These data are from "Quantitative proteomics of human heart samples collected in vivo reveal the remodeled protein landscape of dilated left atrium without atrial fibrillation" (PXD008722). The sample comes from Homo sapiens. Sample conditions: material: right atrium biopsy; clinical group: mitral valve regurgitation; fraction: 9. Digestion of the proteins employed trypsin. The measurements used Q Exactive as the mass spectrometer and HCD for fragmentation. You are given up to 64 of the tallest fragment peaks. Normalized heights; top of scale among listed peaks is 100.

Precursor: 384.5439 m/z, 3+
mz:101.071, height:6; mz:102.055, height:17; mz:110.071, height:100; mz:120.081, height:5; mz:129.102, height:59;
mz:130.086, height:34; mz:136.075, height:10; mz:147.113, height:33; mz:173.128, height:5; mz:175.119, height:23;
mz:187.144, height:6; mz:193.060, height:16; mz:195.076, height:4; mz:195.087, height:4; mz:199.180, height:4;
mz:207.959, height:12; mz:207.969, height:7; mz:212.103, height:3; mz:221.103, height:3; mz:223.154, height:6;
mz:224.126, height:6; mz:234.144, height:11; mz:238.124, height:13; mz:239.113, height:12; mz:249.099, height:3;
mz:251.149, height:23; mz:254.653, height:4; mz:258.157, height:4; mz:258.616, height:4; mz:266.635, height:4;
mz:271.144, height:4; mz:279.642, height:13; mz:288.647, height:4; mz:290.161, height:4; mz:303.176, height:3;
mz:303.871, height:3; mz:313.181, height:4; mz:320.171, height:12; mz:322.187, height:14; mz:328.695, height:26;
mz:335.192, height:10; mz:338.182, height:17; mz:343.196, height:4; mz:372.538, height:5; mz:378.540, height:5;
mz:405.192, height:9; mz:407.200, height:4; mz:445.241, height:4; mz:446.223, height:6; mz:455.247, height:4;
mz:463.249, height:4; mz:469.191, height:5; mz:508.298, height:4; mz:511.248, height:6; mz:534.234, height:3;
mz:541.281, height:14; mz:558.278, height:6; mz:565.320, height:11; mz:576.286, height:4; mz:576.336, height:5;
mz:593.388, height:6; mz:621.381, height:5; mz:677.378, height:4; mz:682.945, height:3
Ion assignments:
147.113,y1 +K
234.144,y2 +S
335.192,y3 +T
463.249,y4 +Q
576.336,y5 +I
677.378,y6 +T
239.113,b2 +HT
338.182,b3 +V
238.124,b4(2+) +H
576.286,b5 +T
288.647,b5(2+)
129.102,y1-18
130.086,y1-17
445.241,y4-18
446.223,y4-17
221.103,b2-18
320.171,b3-18
558.278,b5-18
279.642,b5-18(2+)
378.540,p-18(3+)
343.196,internal-TIQ
101.071,imm. Q
110.071,imm. H
Call: HTVHTIQTSK, 0.99
Modified residues: none
Chemical formula: C49H82N16O16
Calculated mass: 1150.6095 Da
Error: +0.3 ppm
Explained intensity: 55%
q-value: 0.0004
Protein: Cardiomyopathy-associated protein 5 (CMYA5, Q8N3K9)
Organism: Homo sapiens
Neutral mass: 1150.610 Da